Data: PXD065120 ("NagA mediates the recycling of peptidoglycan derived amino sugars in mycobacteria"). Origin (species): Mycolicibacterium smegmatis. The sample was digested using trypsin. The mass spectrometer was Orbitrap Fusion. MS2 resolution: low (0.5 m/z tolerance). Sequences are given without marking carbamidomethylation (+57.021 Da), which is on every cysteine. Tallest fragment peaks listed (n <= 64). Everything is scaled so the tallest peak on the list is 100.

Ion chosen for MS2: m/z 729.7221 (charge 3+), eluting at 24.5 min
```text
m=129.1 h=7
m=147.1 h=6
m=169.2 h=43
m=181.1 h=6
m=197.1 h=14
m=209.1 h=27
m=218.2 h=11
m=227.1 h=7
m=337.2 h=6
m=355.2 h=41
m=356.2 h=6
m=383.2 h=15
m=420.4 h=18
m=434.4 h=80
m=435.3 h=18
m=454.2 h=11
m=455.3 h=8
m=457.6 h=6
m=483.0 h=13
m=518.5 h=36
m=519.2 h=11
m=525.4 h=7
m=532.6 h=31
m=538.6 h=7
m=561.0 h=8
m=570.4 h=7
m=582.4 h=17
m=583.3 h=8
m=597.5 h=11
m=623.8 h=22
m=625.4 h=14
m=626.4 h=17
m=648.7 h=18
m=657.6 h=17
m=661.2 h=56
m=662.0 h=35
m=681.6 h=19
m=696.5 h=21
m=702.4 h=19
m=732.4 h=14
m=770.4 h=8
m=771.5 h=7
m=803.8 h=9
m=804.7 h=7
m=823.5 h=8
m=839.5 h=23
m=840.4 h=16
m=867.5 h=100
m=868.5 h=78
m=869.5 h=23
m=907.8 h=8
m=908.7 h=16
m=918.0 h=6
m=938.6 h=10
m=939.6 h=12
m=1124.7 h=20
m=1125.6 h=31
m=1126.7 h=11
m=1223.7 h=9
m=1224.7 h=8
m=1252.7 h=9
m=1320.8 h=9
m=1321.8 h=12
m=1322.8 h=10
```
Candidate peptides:
- RTEETLHPVGEAAVDKVHAK (prob. 99%)
Modified residues: none
Chemical formula: C94H155N29O31
Theoretical neutral mass: 2186.1444 Da
Precursor mass error: +0.0 ppm
Intensity explained: 47%
Bond coverage: 11 of 19
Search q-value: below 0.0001
Protein match: Propionyl-CoA carboxylase beta chain (MSMEG_1813, A0QTE7)
Protein positions: 28-47
Species: Mycolicibacterium smegmatis
Precursor neutral mass: 2186.144 Da
Ion assignments: 867.5 is y8, 434.4 is b7++ or y8++, 661.2 is y13++ or b12++, 355.2 is y3, 532.6 is b9++, 839.5 is a7, 696.5 is b13++, 1124.7 is y11, 702.4 is a6, 657.6 is b18+++, 582.4 is y5, 625.4 is b11++, 483.0 is b8++, 218.2 is y2, 454.2 is y4, 938.6 is y9, 1223.7 is y12, 1320.8 is y13 or b12, 803.8 is b15++, 561.0 is b10++, 583.3 is y5 M+1, 1224.7 is y12 M+1, 525.4 is y10-H2O++, 337.2 is y3-H2O, 356.2 is y3 M+1, 147.1 is y1